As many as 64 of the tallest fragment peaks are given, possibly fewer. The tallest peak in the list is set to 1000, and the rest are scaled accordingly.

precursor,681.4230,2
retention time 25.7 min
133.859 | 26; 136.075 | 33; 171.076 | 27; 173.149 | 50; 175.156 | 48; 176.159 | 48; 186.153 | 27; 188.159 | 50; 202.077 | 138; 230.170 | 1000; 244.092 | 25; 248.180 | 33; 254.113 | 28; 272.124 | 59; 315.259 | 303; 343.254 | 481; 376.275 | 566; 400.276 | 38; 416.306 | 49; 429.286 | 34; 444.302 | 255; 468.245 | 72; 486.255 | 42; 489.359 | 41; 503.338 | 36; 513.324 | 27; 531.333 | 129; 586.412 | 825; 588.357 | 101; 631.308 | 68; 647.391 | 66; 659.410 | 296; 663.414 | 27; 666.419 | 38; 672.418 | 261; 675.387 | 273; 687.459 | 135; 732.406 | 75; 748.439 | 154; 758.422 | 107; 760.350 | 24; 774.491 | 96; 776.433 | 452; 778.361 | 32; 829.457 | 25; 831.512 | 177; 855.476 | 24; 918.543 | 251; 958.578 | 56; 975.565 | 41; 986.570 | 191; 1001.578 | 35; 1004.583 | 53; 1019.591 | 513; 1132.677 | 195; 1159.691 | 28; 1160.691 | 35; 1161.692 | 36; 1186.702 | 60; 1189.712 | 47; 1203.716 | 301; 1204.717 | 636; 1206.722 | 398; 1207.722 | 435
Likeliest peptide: (tmt)-LTSGSTPIK(tmt)
Est. probability: 0.99
Next best: none close
Modified residues: a TMT 6/10/11-plex tag on the N-terminus and a TMT 6/10/11-plex tag on K9; Calculated mass: 1360.8332 Da; Matched intensity: 65%; Bonds covered: 8 of 8; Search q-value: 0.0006
Annotated peaks:
133.859 | 26 (n/a); 136.075 | 33 (n/a); 171.076 | 27 (n/a); 173.149 | 50 (n/a); 175.156 | 48 (n/a); 176.159 | 48 (n/a); 186.153 | 27 (n/a); 188.159 | 50 (n/a); 202.077 | 138 (n/a); 230.170 | 1000 (cleaved tag); 244.092 | 25 (n/a); 248.180 | 33 (n/a); 254.113 | 28 (n/a); 272.124 | 59 (n/a); 315.259 | 303 (a(1)); 343.254 | 481 (b(1)); 376.275 | 566 (y(1)); 400.276 | 38 (n/a); 416.306 | 49 (a(2)); 429.286 | 34 (n/a); 444.302 | 255 (b(2)); 468.245 | 72 (n/a); 486.255 | 42 (n/a); 489.359 | 41 (y(2)); 503.338 | 36 (a(3)); 513.324 | 27 (b(3)-H2O); 531.333 | 129 (b(3)); 586.412 | 825 (y(3)); 588.357 | 101 (b(4)); 631.308 | 68 (n/a); 647.391 | 66 (a(5)); 659.410 | 296 (n/a); 663.414 | 27 (n/a); 666.419 | 38 (n/a); 672.418 | 261 (p-H2O++); 675.387 | 273 (b(5)); 687.459 | 135 (y(4)); 732.406 | 75 (n/a); 748.439 | 154 (a(6)); 758.422 | 107 (b(6)-H2O); 760.350 | 24 (n/a); 774.491 | 96 (y(5)); 776.433 | 452 (b(6)); 778.361 | 32 (n/a); 829.457 | 25 (n/a); 831.512 | 177 (y(6)); 855.476 | 24 (b(7)-H2O); 918.543 | 251 (y(7)); 958.578 | 56 (a(8)); 975.565 | 41 (n/a); 986.570 | 191 (b(8)); 1001.578 | 35 (y(8)-H2O); 1004.583 | 53 (n/a); 1019.591 | 513 (y(8)); 1132.677 | 195 (n/a); 1159.691 | 28 (n/a); 1160.691 | 35 (n/a); 1161.692 | 36 (n/a); 1186.702 | 60 (n/a); 1189.712 | 47 (n/a); 1203.716 | 301 (n/a); 1204.717 | 636 (n/a); 1206.722 | 398 (n/a); 1207.722 | 435 (n/a)

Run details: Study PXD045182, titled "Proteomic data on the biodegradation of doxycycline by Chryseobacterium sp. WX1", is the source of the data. Organism(s): Chryseobacterium sp. P567. Recorded for this sample: strain: WX1; material: cells; time: 24 h; medium: doxycycline degradation medium. The proteins underwent trypsin digestion. These are HCD spectra acquired on Orbitrap Exploris 480.